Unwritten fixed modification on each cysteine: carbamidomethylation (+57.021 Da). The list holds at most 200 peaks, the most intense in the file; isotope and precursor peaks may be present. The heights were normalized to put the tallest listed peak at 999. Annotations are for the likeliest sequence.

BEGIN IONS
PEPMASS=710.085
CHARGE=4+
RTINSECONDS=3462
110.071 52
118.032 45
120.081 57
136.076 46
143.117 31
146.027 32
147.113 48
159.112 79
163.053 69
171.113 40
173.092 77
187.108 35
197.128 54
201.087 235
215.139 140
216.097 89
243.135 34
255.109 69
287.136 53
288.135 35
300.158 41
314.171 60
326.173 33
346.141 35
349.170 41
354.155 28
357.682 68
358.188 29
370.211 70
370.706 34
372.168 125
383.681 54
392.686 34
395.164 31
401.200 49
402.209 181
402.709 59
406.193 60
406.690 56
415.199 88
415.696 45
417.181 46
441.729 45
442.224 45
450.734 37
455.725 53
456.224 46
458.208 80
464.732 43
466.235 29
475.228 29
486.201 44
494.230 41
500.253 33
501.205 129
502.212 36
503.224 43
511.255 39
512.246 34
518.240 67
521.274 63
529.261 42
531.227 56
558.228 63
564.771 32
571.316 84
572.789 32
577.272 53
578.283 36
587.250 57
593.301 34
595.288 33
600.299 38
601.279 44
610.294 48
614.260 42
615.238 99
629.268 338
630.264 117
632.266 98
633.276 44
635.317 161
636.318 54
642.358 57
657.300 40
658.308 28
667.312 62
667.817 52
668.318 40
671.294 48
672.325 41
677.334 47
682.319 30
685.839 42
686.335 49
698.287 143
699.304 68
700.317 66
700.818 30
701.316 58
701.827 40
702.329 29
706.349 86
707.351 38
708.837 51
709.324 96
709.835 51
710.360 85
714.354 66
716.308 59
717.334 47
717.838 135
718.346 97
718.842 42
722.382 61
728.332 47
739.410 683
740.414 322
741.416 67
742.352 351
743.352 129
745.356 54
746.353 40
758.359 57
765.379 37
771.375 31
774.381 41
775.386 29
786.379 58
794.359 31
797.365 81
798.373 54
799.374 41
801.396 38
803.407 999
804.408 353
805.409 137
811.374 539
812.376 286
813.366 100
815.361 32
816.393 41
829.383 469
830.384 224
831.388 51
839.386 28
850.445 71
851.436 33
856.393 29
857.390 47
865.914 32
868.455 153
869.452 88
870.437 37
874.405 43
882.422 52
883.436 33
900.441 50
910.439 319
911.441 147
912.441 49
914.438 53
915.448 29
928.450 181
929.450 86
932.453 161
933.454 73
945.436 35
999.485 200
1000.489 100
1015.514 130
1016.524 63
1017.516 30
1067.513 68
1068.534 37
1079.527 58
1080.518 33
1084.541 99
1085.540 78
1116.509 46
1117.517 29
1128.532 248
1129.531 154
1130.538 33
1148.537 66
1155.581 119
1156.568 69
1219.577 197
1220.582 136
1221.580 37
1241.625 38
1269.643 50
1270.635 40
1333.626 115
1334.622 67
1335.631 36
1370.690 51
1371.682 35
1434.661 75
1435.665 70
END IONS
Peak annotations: no assignments
Best candidate: unknown

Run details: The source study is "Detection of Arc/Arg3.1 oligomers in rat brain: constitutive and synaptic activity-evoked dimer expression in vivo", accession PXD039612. Origin (species): Rattus norvegicus. Protein cleavage by trypsin. MS/MS on Orbitrap Exploris 480, fragmentation by HCD.